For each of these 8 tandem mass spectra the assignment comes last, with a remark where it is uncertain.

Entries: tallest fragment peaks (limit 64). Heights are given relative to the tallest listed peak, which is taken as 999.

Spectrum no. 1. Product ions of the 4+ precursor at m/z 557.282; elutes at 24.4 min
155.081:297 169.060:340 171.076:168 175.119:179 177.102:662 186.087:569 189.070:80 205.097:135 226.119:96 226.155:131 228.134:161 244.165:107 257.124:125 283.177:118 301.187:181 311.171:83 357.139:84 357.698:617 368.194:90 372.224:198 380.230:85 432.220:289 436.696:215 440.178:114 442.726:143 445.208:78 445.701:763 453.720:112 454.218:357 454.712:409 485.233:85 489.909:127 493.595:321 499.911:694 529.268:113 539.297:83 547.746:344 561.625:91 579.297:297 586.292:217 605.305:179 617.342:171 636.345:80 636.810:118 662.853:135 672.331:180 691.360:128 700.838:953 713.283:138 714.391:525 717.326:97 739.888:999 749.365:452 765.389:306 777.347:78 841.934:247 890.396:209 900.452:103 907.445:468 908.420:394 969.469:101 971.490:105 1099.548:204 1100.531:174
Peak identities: 175.119 -> y1 +R, 432.220 -> y4 +AGE, 617.342 -> y6 +GK, 714.391 -> y7 +P, 357.698 -> y7++, 900.452 -> y9 +GE, 971.490 -> y10 +A, 1099.548 -> y12 +GA, 662.853 -> y14++ +PK, 691.360 -> y15++ +G, 739.888 -> y16++ +P, 493.595 -> y16+++, 841.934 -> y18++ +GF, 561.625 -> y18+++, 907.445 -> y19++ +M, 605.305 -> y19+++, 186.087 -> b2 +GQ, 257.124 -> b3 +A, 169.060 -> b2-NH3, 228.134 -> int(AGV), 283.177 -> int(GPK), 380.230 -> int(PGPK)
Assignment: GQAGVMGFPGPKGAAGEPGKAGER
Match confidence: 99%

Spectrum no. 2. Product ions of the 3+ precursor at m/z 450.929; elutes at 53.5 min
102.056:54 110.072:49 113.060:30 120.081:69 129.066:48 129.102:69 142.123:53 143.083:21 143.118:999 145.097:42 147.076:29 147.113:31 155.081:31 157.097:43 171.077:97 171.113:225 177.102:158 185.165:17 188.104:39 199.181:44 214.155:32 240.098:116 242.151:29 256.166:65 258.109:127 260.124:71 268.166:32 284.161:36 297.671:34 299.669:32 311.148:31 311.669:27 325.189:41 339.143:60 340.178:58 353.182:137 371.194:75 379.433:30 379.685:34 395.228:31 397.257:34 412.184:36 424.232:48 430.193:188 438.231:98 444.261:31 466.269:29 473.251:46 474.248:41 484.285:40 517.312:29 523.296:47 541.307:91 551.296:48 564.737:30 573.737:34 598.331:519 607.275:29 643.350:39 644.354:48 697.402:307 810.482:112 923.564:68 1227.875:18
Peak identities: 147.113 -> y1 +K, 397.257 -> y3 +HL, 484.285 -> y4 +S, 598.331 -> y6 +GG, 299.669 -> y6++, 697.402 -> y7 +V, 923.564 -> y9 +LL, 171.113 -> b2 +GL, 810.482 -> b8, 129.102 -> y1-H2O, 517.312 -> y10-H2O++, 523.296 -> b5-H2O, 143.118 -> a2, 157.097 -> int(VG), 214.155 -> int(QL-CO), 240.098 -> int(EQ-H2O), 242.151 -> int(QL), 258.109 -> int(EQ), 339.143 -> int(GGSH), 353.182 -> int(LEQ-H2O), 371.194 -> int(LEQ), 102.056 -> immonium E, 110.072 -> immonium H
Assignment: GLEQLLVGGSHLK
Match confidence: 99%

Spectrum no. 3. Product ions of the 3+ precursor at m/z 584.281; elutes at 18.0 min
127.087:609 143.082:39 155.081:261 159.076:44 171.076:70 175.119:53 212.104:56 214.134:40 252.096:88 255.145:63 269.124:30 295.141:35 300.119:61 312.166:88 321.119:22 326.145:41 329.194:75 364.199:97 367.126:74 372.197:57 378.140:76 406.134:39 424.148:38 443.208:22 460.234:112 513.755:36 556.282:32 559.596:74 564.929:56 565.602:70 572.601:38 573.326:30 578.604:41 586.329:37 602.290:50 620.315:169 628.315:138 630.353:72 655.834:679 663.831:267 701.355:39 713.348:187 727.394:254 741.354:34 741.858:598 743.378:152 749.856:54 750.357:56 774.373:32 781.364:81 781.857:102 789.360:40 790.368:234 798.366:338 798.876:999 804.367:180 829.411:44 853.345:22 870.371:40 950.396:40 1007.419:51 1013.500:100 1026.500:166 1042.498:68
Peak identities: 175.119 -> y1 +R, 329.194 -> y3 +GP, 460.234 -> y4 +M, 727.394 -> y7 +PGL, 364.199 -> y7++, 1026.500 -> y10 +P[Oxidation]GE, 513.755 -> y10++, 620.315 -> y12++ +GR, 655.834 -> y13++ +A, 713.348 -> y14++ +D, 741.858 -> y15++ +G, 798.876 -> y16++ +N, 155.081 -> b2 +GP, 269.124 -> b3 +N, 326.145 -> b4 +G, 255.145 -> y2-NH3, 312.166 -> y3-NH3, 443.208 -> y4-NH3, 790.368 -> y16-NH3++, 252.096 -> b3-NH3, 424.148 -> b5-NH3, 1007.419 -> b11-NH3, 127.087 -> a2, 578.604 -> parent-NH3+++, 143.082 -> int(P[Oxidation]G-CO), 171.076 -> int(P[Oxidation]G), 212.104 -> int(PN), 300.119 -> int(P[Oxidation]GE)
Assignment: GPNGDAGRP[Oxidation]GEPGLMGPR
Match confidence: 80%
Alternatives: GPNGDAGRPGEP[Oxidation]GLMGPR [15%]
The doubt is over which residue is modified.

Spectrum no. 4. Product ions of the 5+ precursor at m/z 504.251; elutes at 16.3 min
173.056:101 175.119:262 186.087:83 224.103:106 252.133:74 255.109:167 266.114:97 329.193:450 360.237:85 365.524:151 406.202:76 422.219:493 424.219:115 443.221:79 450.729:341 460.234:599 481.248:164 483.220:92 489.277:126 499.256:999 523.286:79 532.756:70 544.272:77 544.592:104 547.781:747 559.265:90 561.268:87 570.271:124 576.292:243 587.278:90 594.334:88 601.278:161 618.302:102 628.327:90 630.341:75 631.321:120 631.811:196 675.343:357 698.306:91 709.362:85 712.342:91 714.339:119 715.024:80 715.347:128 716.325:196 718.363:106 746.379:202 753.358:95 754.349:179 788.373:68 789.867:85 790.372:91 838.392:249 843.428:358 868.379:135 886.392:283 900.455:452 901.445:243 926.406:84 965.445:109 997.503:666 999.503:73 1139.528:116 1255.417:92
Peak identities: 175.119 -> y1 +R, 329.193 -> y3 +GP, 460.234 -> y4 +M, 1139.528 -> y12, 570.271 -> y12++, 675.343 -> y14++ +LP, 997.503 -> b11, 499.256 -> b11++, 718.363 -> b16++, 532.756 -> y11-H2O++, 561.268 -> y12-H2O++, 709.362 -> b16-H2O++, 252.133 -> int(PGP)
Assignment: GETGAPGLKGENGLPGENGAPGPMGPR
Match confidence: 85%

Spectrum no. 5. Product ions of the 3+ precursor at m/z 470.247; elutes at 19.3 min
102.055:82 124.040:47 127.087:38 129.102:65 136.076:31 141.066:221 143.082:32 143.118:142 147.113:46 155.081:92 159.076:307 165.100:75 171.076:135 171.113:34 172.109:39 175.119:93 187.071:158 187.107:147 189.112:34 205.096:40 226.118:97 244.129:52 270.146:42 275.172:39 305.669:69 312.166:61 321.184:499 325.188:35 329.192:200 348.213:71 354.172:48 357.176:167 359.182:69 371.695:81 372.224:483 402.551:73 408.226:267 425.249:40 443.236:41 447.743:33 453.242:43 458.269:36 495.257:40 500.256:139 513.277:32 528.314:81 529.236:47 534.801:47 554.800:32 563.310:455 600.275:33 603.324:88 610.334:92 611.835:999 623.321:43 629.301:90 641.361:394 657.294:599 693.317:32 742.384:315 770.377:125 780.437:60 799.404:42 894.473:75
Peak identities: 175.119 -> y1 +R, 329.192 -> y3 +PG, 165.100 -> y3++, 443.236 -> y4 +N, 500.256 -> y5 +G, 742.384 -> y7 +EI, 371.695 -> y7++, 799.404 -> y8 +G, 534.801 -> y10++ +LR, 563.310 -> y11++ +G, 611.835 -> y12++ +P, 408.226 -> y12+++, 187.071 -> b2 +GE, 610.334 -> b6, 305.669 -> b6++, 312.166 -> y3-NH3, 554.800 -> y11-NH3++, 603.324 -> y12-NH3++, 159.076 -> a2, 357.176 -> int(GEIG), 102.055 -> immonium E
Assignment: GEPGLRGEIGNPGR
Match confidence: 85%
Alternatives: GEPGLRGIEGNPGR [15%]
Two adjacent residues could be the other way round.

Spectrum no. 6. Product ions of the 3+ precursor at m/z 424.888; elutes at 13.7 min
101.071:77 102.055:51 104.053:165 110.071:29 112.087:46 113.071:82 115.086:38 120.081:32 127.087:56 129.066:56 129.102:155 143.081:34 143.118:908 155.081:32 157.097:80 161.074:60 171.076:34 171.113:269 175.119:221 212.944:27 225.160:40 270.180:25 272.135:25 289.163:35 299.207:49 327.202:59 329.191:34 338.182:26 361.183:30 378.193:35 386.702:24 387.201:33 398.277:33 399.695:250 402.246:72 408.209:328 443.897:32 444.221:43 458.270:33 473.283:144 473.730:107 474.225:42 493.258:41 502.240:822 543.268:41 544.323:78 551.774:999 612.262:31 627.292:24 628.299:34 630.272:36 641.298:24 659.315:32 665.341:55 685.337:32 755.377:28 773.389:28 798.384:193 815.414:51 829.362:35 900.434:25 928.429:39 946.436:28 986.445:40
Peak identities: 175.119 -> y1 +R, 361.183 -> y3 +GE, 815.414 -> y7, 408.209 -> y7++, 473.730 -> y8++ +M, 502.240 -> y9++ +G, 551.774 -> y10++ +V, 171.113 -> b2 +GI, 270.180 -> b3 +V, 327.202 -> b4 +G, 685.337 -> y6-NH3, 798.384 -> y7-NH3, 399.695 -> y7-NH3++, 986.445 -> y9-NH3, 143.118 -> a2, 299.207 -> a4, 129.102 -> int(VG-CO), 143.081 -> int(P[Oxidation]G-CO), 157.097 -> int(VG), 171.076 -> int(P[Oxidation]G), 641.298 -> int(P[Oxidation]GQRGE), 101.071 -> immonium Q, 102.055 -> immonium E, 104.053 -> immonium M, 112.087 -> immonium R-NH3
Assignment: GIVGMP[Oxidation]GQRGER
Match confidence: 99%

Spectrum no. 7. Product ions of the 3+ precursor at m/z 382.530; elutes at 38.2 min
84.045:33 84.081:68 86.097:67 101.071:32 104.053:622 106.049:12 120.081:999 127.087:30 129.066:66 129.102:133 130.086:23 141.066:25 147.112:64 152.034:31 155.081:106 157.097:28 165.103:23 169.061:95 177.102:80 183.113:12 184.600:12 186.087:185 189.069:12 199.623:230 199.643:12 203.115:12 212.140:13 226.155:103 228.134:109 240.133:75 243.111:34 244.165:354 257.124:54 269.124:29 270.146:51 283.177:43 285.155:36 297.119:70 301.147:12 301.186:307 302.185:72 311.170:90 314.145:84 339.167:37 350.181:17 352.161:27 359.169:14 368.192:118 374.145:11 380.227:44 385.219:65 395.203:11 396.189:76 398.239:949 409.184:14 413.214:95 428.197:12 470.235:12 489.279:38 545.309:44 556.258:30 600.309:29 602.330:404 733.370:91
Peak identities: 147.112 -> y1 +K, 244.165 -> y2 +P, 301.186 -> y3 +G, 398.239 -> y4 +P, 199.623 -> y4++, 545.309 -> y5 +F, 602.330 -> y6 +G, 733.370 -> y7 +M, 186.087 -> b2 +GQ, 257.124 -> b3 +A, 314.145 -> b4 +G, 413.214 -> b5 +V, 129.102 -> y1-H2O, 130.086 -> y1-NH3, 226.155 -> y2-H2O, 283.177 -> y3-H2O, 380.227 -> y4-H2O, 169.061 -> b2-NH3, 297.119 -> b4-NH3, 395.203 -> b5-H2O, 396.189 -> b5-NH3, 385.219 -> a5, 127.087 -> int(PG-CO), 129.066 -> int(AG), 155.081 -> int(PG), 157.097 -> int(GV), 189.069 -> int(MG), 228.134 -> int(AGV), 359.169 -> int(GFPG), 84.045 -> immonium Q-NH3, 84.081 -> immonium K-NH3, 101.071 -> immonium Q, 104.053 -> immonium M, 120.081 -> immonium F
Assignment: GQAGVMGFPGPK
Match confidence: 99%

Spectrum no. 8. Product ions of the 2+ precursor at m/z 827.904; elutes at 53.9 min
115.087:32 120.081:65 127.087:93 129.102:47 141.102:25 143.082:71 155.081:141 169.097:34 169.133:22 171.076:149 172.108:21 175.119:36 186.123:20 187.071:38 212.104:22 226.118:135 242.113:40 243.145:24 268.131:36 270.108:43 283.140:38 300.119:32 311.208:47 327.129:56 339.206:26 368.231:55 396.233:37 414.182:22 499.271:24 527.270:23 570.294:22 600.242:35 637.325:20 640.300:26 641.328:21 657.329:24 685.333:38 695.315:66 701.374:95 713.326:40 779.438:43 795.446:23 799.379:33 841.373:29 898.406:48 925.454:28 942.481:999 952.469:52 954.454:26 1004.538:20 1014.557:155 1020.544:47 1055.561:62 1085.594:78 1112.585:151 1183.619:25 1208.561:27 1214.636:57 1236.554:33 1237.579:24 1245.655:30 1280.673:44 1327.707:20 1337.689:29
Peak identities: 175.119 -> y1 +R, 701.374 -> y7, 942.481 -> y10 +P[Oxidation]GA, 1055.561 -> y11 +I, 1112.585 -> y12 +G, 1183.619 -> y13 +A, 1280.673 -> y14 +P, 1337.689 -> y15 +G, 187.071 -> b2 +GE, 600.242 -> b7, 713.326 -> b8 +I, 925.454 -> y10-NH3, 695.315 -> b8-H2O, 685.333 -> a8, 141.102 -> int(PA-CO), 143.082 -> int(P[Oxidation]G-CO), 169.097 -> int(PA), 171.076 -> int(P[Oxidation]G), 226.118 -> int(GPA), 242.113 -> int(P[Oxidation]GA), 283.140 -> int(GPAG)
Assignment: GEMGPAGIP[Oxidation]GAPGLMGAR
Match confidence: 60%
Alternatives: GEMGPAGIPGAPGLM[Oxidation]GAR [35%]
The doubt is over which residue is modified.
Another precursor seems to contribute: GPGDLEAPSNLVISER (2+, m/z 827.43): 155.081 -> b2, 212.104 -> b3, 327.129 -> b4, 1014.557 -> y9, 1085.594 -> y10, 1214.636 -> y11

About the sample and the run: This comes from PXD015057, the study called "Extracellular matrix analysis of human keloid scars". Organism(s): Homo sapiens. Cleavage enzyme: trypsin. Data acquired on Q Exactive.